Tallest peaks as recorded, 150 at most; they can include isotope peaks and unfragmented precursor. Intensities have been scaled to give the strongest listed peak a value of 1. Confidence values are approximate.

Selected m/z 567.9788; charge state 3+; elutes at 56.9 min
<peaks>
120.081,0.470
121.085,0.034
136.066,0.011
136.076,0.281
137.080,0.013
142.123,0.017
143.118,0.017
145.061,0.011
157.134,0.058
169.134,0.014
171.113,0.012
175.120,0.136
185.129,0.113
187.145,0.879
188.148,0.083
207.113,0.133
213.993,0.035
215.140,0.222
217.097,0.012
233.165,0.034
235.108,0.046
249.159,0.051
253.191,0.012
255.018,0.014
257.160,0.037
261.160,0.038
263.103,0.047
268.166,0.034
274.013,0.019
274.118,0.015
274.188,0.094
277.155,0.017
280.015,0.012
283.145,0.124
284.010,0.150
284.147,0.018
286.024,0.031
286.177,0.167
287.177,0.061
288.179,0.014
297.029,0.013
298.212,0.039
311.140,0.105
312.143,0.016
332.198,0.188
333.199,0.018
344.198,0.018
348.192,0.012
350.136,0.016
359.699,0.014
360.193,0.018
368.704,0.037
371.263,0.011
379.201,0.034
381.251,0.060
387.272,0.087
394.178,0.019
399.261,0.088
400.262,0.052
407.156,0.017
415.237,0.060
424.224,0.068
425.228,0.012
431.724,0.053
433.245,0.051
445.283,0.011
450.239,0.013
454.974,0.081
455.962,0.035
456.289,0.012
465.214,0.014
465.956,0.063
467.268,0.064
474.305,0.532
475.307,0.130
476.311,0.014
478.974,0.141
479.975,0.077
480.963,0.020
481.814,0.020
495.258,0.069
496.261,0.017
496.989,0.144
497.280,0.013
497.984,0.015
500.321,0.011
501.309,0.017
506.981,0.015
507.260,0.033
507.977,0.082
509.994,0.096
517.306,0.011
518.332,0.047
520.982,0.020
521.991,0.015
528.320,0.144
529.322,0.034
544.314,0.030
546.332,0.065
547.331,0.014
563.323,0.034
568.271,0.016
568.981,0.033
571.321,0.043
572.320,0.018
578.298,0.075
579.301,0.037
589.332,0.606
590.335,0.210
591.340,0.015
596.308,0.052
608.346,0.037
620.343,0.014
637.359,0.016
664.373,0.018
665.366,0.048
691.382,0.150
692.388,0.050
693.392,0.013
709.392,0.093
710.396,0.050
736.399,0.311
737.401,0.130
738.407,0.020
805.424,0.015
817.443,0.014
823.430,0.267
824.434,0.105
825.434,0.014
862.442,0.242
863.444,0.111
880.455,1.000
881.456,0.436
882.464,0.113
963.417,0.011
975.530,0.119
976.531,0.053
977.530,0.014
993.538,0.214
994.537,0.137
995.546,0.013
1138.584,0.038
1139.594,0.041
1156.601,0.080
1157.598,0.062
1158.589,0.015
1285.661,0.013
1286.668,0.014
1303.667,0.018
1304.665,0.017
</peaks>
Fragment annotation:
y1 175.120
y2 274.188
y3 387.272
y4 474.305
y5 589.332
y6 736.399
y6^2 368.704
y7 823.430
y8 880.455
y9 993.538
y10 1156.601
y11 1303.667
b2 215.140
b3 286.177
b4 399.261
b5 546.332
b6 709.392
y2-NH3 257.160
y4-H2O 456.289
y5-H2O 571.321
y6-H2O^2 359.699
y6-NH3^2 360.193
y7-H2O 805.424
y8-H2O 862.442
y8-H2O^2 431.724
y9-H2O 975.530
y10-H2O 1138.584
y11-H2O 1285.661
b3-H2O 268.166
b4-H2O 381.251
b5-H2O 528.320
b6-H2O 691.382
a2 187.145
a5 518.332
internal LG-CO 143.118
internal GS 145.061
internal IA-CO 157.134
internal LG 171.113
internal IA 185.129
internal SF-CO 207.113
internal SF-H2O 217.097
internal LF-CO 233.165
internal SF 235.108
internal YL-CO 249.159
internal LF 261.160
internal FD 263.103
internal YL 277.155
internal FY-CO 283.145
internal IAL 298.212
internal FY 311.140
internal ALF 332.198
internal SFD 350.136
internal GSFD 407.156
internal LFY 424.224
internal IALF 445.283
internal ALFY 495.258
immonium F 120.081
immonium Y 136.076
immonium F isotope 121.085
immonium Y isotope 137.080
a2 isotope 188.148
internal FY-CO isotope 284.147
b3 isotope 287.177
b3 2nd isotope 288.179
internal FY isotope 312.143
internal ALF isotope 333.199
b4 isotope 400.262
internal LFY isotope 425.228
y4 isotope 475.307
y4 2nd isotope 476.311
internal ALFY isotope 496.261
b5-H2O isotope 529.322
b5 isotope 547.331
y5-H2O isotope 572.320
y5 isotope 590.335
y5 2nd isotope 591.340
b6-H2O isotope 692.388
b6-H2O 2nd isotope 693.392
b6 isotope 710.396
y6 isotope 737.401
y6 2nd isotope 738.407
y7 isotope 824.434
y7 2nd isotope 825.434
y8-H2O isotope 863.444
y8 isotope 881.456
y8 2nd isotope 882.464
y9-H2O isotope 976.531
y9-H2O 2nd isotope 977.530
y9 isotope 994.537
y9 2nd isotope 995.546
y10-H2O isotope 1139.594
y10 isotope 1157.598
y11-H2O isotope 1286.668
y11 isotope 1304.665
Call: TIALFYLGSFDSIVR
Confidence: 99%
Modified residues: none
Monoisotopic mass: 1700.9138 Da
Precursor mass error: +0.5 ppm
Intensity explained: 83%
From protein: 3-ketodihydrosphingosine reductase (KDSR, Q06136)
Organism: Homo sapiens
Neutral mass: 1700.915 Da
Stretches of unproven order: T1-I2

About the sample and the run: Source species: Homo sapiens. Enzyme: trypsin. These are HCD spectra.